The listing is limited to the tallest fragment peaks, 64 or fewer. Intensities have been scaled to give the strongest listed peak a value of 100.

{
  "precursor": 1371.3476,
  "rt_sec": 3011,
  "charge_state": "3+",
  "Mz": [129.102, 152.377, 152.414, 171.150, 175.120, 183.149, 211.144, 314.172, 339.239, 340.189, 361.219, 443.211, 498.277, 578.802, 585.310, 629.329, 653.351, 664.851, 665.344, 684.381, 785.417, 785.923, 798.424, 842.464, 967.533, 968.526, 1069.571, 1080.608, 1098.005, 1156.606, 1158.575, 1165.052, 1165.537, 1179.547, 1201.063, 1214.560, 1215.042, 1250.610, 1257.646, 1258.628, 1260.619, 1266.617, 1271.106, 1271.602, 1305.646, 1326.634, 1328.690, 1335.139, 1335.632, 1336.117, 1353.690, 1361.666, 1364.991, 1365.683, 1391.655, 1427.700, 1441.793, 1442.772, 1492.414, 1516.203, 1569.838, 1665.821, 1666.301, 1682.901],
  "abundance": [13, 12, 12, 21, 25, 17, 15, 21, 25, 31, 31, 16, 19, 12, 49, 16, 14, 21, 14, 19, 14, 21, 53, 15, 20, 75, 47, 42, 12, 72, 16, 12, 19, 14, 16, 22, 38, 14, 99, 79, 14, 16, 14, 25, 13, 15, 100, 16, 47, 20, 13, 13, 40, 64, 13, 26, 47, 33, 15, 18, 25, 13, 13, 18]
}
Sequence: VVDEPLKWICQDDPIEPDCYALQLATSTGINVSHSVR
Posterior probability: 0.99
Modified residues: none; Chemical formula: C180H283N47O59S2; Share of listed intensity explained: 66%; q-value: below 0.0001; Taxon: Akkermansia muciniphila; Residues whose order the peaks leave open: V1-D3, P5-L6, C10-A21, G29-I30, S35-V36
Interpreted peaks:
171.150 a2
175.120 y1
183.149 internal-PL-CO
211.144 internal-PL
314.172 b3
339.239 internal-PLK
340.189 internal-EPL
361.219 y3
443.211 b4
498.277 y4
578.802 y11++
585.310 y5
629.329 y12++
653.351 b6
664.851 y13++
684.381 y6
785.417 y15++
785.923 y15++ 13C
798.424 y7
967.533 b8
968.526 y9
1069.571 y10
1080.608 b9
1156.606 y11
1257.646 y12
1328.690 y13
1335.139 y25-NH3++
1335.632 y25-NH3++ 13C
1336.117 b23++
1365.683 precursor-NH3+++
1441.793 y14
1569.838 y15
1666.301 y30++
1682.901 y16

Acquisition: Sample origin: Akkermansia muciniphila ATCC BAA-835. Conditions of this sample: strain: MucT (ATCC BAA-835); material: cells; medium: basal medium; treatment: vehicle control; time: 21 h. The protein sample was treated with trypsin for digestion. Measured on Orbitrap Exploris 480 (HCD).